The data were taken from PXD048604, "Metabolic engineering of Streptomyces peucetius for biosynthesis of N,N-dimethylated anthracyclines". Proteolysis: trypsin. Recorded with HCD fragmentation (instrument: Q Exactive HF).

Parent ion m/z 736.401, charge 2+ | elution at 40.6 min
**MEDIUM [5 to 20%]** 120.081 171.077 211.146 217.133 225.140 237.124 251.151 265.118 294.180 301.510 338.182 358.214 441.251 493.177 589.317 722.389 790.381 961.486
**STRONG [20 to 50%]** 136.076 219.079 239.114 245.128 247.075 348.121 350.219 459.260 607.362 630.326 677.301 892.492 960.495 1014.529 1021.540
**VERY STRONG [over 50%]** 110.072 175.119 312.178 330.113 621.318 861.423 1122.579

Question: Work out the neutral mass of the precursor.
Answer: 1470.787 Da. Working: subtract the proton mass 1.00728 from the m/z, then multiply by 2.

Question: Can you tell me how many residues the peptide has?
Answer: Number of residues: 13.

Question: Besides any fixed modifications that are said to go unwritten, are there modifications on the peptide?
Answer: No modifications to list.

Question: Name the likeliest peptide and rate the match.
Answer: VLHTEGLDAYVVR
Confidence: firm, 99%

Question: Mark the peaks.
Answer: 110.072 [Imm-H] | 136.076 [Imm-Y] | 175.119 [y1] | 350.219 [b3] | 607.362 [y5] | 621.318 [y11-H2O 2+] | 630.326 [y11 2+] | 722.389 [y6] | 892.492 [y8] | 1021.540 [y9] | 1122.579 [y10]

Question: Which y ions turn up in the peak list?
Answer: y1, y5, y6, y8, y9, y10 and y11.

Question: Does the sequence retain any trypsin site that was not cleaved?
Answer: None.